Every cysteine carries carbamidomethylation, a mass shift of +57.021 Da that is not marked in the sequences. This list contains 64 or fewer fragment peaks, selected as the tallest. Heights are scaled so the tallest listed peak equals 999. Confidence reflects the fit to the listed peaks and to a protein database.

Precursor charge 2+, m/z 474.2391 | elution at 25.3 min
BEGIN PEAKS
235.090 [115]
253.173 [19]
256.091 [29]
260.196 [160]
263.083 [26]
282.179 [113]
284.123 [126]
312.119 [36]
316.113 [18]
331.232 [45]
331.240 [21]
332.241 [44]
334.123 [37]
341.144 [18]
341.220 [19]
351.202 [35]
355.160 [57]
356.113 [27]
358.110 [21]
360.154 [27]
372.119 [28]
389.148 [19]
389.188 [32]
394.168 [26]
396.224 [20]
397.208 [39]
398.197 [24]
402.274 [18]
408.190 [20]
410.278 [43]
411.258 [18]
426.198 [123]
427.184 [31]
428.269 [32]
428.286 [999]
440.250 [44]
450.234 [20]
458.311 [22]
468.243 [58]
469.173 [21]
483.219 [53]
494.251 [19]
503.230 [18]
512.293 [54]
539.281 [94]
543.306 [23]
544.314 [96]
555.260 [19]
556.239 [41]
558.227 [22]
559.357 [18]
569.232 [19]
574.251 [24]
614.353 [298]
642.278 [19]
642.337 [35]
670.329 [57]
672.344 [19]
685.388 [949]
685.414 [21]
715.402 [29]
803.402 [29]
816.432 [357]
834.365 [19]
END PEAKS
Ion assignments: 260.196 -> y2 +LK; 331.232 -> y3 +A; 428.286 -> y4 +P; 543.306 -> y5 +D; 614.353 -> y6 +A; 685.388 -> y7 +A; 816.432 -> y8 +M; 334.123 -> b3 +MMA; 410.278 -> y4-H2O; 411.258 -> y4-NH3; 316.113 -> b3-H2O; 235.090 -> a2; 282.179 -> internal-PAL; 284.123 -> internal-ADP; 355.160 -> internal-AADP; 389.148 -> internal-MAAD; 397.208 -> internal-DPAL
Likeliest peptide: MMAADPALK (near certain, 99%)
Monoisotopic mass: 946.4616 Da; Precursor error: +2.1 ppm; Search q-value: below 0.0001; Source protein: Peptidase, M14 family (CCNA_00313, A0A0H3C5L8); Residues: 555-563; Taxon: Caulobacter vibrioides

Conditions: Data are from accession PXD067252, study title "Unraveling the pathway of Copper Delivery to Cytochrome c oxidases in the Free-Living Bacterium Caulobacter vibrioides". The sample was taken from Caulobacter vibrioides NA1000. Sample details: strain: NA1000; material: whole cells. The sample was digested using trypsin. Instrument | timsTOF Pro.